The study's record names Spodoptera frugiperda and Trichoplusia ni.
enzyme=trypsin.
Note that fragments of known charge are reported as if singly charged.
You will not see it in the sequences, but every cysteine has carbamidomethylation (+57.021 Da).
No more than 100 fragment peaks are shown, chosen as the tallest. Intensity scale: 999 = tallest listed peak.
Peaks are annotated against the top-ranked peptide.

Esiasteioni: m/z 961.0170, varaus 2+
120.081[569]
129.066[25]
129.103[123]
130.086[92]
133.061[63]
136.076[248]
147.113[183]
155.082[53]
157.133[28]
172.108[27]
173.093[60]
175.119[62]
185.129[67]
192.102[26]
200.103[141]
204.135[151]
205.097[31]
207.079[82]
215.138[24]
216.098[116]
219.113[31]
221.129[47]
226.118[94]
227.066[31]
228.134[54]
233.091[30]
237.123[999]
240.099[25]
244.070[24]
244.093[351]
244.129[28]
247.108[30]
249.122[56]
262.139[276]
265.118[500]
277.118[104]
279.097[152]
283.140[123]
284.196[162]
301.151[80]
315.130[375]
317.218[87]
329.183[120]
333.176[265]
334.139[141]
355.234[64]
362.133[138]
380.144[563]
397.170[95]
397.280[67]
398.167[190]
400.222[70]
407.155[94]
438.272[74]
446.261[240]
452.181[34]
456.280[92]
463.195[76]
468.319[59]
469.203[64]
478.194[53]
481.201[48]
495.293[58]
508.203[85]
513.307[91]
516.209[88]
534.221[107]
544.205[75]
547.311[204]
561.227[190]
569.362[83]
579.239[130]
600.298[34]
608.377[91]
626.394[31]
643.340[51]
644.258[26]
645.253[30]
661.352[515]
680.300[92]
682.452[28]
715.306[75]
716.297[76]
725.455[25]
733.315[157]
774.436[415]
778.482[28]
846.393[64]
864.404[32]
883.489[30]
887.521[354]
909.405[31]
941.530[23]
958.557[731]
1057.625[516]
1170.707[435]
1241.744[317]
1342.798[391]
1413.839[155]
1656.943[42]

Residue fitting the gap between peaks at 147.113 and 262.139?
Spacing 115.026 -> aspartate (D), residue mass 115.027.

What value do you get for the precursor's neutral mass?
With 1.00728 as the proton mass, (m/z − 1.00728) × 2 = 1920.019 Da.

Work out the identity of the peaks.
147.11 = y1, 262.14 = y2, 333.18 = y3, 446.26 = y4, 547.31 = y5, 661.35 = y6, 774.44 = y7, 887.52 = y8, 958.56 = y9, 1057.63 = y10, 1170.71 = y11, 1241.74 = y12, 1342.80 = y13, 1413.84 = y14, 265.12 = b2, 380.14 = b3, 508.20 = b4, 579.24 = b5, 864.40 = b8, 129.10 = y1-H2O, 130.09 = y1-NH3, 244.13 = y2-H2O, 643.34 = y6-H2O, 941.53 = y9-NH3, 247.11 = b2-H2O, 362.13 = b3-H2O, 561.23 = b5-H2O, 733.32 = b7-H2O, 846.39 = b8-H2O, 237.12 = a2, 155.08 = internal AT-H2O, 157.13 = internal AL-CO, 172.11 = internal QA-CO, 173.09 = internal AT, 185.13 = internal AL, 200.10 = internal QA, 215.14 = internal TL, 216.10 = internal NT, 228.13 = internal IN, 244.09 = internal DQ, 279.10 = internal YD, 283.14 = internal QAT-H2O, 284.20 = internal ALV, 301.15 = internal QAT, 315.13 = internal DQA, 329.18 = internal INT, 355.23 = internal ALVA, 397.28 = internal LVAL, 400.22 = internal NTLA, 407.16 = internal YDQ, 478.19 = internal YDQA, 136.08 = imm. Y

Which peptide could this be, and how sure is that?
#1 TYDQATALVALINTLADK (prob. 99%)

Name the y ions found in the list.
y1, y2, y3, y4, y5, y6, y7, y8, y9, y10, y11, y12, y13 and y14.